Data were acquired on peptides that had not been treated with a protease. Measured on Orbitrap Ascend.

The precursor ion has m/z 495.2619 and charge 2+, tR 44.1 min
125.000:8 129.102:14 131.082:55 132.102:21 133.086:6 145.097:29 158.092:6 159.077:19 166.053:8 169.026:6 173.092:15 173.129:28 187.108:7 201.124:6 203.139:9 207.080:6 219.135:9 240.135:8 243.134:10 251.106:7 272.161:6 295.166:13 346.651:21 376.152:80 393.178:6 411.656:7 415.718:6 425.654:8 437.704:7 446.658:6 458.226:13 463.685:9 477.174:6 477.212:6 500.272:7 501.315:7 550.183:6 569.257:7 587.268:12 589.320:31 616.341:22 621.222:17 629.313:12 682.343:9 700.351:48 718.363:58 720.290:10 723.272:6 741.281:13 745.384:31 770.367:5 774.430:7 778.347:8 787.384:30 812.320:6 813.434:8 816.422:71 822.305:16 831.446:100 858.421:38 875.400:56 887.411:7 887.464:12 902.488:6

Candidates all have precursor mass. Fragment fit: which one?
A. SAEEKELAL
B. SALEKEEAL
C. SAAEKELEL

B; SALEKEEAL. A count of matched b and y ions gives 7 for A, 11 for B and 5 for C.

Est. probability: 0.99
What each peak is:
131.082: a2
132.102: y1
159.077: b2
203.139: y2
272.161: b3
295.166: y5^2
458.226: int KEEA
500.272: int LEKE
589.320: y5
700.351: y6-H2O
718.363: y6
787.384: b7
813.434: y7-H2O
831.446: y7
858.421: b8
902.488: y8